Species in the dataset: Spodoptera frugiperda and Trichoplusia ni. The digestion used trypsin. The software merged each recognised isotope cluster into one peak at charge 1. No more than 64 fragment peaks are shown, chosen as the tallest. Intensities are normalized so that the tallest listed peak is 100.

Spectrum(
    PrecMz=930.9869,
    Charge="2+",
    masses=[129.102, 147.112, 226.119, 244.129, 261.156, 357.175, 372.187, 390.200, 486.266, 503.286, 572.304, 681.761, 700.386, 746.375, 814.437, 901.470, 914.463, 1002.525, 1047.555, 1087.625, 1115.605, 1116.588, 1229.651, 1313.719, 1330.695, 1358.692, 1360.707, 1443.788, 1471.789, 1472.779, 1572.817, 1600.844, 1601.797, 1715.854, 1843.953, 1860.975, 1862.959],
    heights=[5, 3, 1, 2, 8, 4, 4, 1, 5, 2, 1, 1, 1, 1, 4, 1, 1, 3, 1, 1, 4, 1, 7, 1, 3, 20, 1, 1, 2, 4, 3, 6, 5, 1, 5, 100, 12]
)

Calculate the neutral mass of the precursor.
Using (m/z − 1.00728) × 2, the mass is 1859.959 Da.

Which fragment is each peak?
147.112  y1 +K
261.156  y2 +N
390.200  y3 +E
503.286  y4 +L
746.375  y6 +NE
486.266  b4
700.386  b6 +TL
814.437  b7 +N
901.470  b8 +S
1002.525  b9 +T
1115.605  b10 +L
1229.651  b11 +N
1358.692  b12 +E
1471.789  b13 +L
1600.844  b14 +E
129.102  y1-18
244.129  y2-17
372.187  y3-18
1330.695  a12
1443.788  a13
1572.817  a14
1860.975  precursor
357.175  int LNE

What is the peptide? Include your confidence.
TRIDTLNSTLNELENK (confident, 99%)

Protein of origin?
Lamin-C-like (LOC113501742, A0A7E5WDM1, Trichoplusia ni), residues 322 to 337.

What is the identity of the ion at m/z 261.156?
The peak at m/z 261.156 belongs to y2, i.e. the last 2 residues (NK), charge 1+.

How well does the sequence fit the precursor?
The m/z should be 930.9867 in theory, so the error is +0.2 ppm.